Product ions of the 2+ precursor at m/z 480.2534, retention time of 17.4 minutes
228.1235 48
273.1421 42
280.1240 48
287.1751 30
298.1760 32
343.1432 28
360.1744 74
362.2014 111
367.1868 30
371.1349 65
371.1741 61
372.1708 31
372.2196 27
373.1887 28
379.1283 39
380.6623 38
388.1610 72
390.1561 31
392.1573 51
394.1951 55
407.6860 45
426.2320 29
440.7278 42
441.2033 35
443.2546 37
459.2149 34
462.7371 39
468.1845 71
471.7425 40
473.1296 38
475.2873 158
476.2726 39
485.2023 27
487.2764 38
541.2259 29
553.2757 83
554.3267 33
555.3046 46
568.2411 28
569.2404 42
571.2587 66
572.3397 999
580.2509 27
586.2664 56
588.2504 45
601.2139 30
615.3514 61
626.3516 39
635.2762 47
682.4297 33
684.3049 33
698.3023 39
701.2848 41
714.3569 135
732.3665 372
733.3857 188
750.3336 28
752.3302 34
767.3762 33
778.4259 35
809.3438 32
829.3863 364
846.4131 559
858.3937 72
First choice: INC(+57.02)PLSQK
Certainty: 99%
PTMs: carbamidomethylation on C3
Chemical formula: C40H70N12O13S
Backbone bonds with an ion: 5 of 7
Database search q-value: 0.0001
Organism: Flavobacterium johnsoniae
Order not fixed by the main ion series: S6-K8
Marked peaks: 298.1760 int(PLS); 360.1744 a3; 362.2014 y3; 371.1349 b3-NH3; 371.1741 int(C(+57.02)PL); 388.1610 b3; 426.2320 int(PLSQ); 468.1845 b4-NH3; 471.7425 p-NH3++; 475.2873 y4; 554.3267 y5-H2O; 555.3046 y5-NH3; 572.3397 y5; 714.3569 y6-H2O; 732.3665 y6; 829.3863 y7-NH3; 846.4131 y7

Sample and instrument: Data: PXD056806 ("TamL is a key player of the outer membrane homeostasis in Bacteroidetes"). Source species: Flavobacterium johnsoniae. Sample details: medium: CYE medium. Proteins were subjected to digestion with trypsin. Spectra were acquired on timsTOF Pro.